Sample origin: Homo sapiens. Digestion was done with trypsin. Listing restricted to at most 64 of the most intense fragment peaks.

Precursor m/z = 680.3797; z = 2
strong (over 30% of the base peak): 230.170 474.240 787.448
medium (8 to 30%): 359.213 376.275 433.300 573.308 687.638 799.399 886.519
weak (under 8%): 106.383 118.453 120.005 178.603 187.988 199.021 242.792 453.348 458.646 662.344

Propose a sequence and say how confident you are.
- (tmt)-EDVPEQGK(tmt) (very high, 99%)

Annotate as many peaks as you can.
474.240 b2; 787.448 y5; 230.170 cleaved tag; 573.308 b3; 359.213 b1; 433.300 y2; 376.275 y1; 886.519 y6; 799.399 b5

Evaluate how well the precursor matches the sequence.
From the calculated m/z, 680.3796, an error of +0.1 ppm follows.

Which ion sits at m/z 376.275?
The m/z 376.275 peak is y1, meaning the last residue (K), charge 1+.

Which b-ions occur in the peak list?
b1, b2, b3 and b5.

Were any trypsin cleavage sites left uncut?
No missed sites.